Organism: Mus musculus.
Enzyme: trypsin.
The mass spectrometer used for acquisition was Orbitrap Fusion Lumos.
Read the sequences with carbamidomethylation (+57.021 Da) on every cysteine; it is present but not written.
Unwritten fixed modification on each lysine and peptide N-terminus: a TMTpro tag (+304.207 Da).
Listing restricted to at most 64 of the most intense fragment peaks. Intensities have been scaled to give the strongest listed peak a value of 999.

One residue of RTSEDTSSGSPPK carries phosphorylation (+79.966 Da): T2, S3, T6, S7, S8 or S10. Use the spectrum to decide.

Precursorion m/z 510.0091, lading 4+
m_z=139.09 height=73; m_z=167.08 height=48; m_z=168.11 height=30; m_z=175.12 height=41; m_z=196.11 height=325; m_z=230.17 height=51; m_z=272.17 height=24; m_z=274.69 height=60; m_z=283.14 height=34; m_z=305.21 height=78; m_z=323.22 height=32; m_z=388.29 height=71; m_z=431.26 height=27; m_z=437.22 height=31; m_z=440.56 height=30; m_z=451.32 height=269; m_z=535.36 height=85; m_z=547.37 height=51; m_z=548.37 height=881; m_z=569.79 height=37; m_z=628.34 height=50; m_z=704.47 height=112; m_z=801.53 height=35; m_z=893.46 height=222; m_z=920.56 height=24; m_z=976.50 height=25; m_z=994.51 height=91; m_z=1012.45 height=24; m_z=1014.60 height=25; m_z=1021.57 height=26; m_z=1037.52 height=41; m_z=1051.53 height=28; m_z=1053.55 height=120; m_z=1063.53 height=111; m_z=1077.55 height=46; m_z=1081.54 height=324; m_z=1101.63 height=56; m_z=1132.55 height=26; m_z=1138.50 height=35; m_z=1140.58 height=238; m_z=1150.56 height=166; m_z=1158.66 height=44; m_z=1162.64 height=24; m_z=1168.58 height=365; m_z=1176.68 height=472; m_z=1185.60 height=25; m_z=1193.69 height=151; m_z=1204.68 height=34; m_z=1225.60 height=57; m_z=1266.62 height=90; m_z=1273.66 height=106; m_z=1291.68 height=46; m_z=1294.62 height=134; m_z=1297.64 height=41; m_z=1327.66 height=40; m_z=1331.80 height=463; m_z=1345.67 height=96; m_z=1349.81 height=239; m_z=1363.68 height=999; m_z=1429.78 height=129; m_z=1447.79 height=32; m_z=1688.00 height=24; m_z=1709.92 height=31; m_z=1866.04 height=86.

site: S10 | peptide: RTSEDTSSGS[Phospho]PPK. Compatible with b8 at 1168.58 and b9 at 1225.60: S10. Not compatible: S8. Ion(s) b7 at 1081.54, b8 at 1168.58 and b9 at 1225.60: match for S10, no match for S7. On the basis of b6 at 994.51, b7 at 1081.54 and b8 at 1168.58, the site that fits is S10, not T6.

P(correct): 98%
Assigned peaks: 274.69: y2^2; 305.21: cleaved tag; 323.22: y3^2; 451.32: y1; 548.37: y2; 893.46: b5; 976.50: b6-H2O; 994.51: b6; 1053.55: a7; 1063.53: b7-H2O; 1081.54: b7; 1140.58: a8; 1150.56: b8-H2O; 1168.58: b8; 1225.60: b9; 1294.62: b10-H3PO4